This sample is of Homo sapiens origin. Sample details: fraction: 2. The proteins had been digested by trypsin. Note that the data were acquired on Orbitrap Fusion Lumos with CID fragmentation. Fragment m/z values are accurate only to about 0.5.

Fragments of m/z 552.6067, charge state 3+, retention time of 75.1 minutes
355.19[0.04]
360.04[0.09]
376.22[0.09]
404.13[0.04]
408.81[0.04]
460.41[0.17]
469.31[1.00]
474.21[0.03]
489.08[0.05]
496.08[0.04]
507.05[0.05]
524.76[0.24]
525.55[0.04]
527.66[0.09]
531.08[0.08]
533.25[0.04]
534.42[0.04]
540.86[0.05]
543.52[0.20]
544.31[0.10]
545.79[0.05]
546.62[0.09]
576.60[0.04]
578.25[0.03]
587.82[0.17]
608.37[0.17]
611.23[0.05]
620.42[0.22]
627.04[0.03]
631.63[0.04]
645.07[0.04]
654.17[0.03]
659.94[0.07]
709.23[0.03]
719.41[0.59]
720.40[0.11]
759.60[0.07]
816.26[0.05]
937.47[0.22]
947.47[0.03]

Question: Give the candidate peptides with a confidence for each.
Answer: (tmt)-DSGMVPMTGFTQR (0.99)

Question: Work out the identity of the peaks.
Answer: 469.31 [y8(2+)], 719.41 [b5], 524.76 [b8(2+)], 937.47 [y8], 620.42 [b4], 608.37 [y5], 460.41 [y8-18(2+)], 720.40 [b5+i], 546.62 [prec-18(3+)], 355.19 [y6(2+)], 408.81 [b6(2+)], 533.25 [y4-18], 947.47 [b7], 627.04 [b10(2+)]

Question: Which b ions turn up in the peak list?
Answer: b4, b5, b6, b7, b8 and b10.

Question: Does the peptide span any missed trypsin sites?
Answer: No, none.

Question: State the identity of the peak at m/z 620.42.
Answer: At m/z 620.42: b4, corresponding to the first 4 residues (DSGM), charge 1+.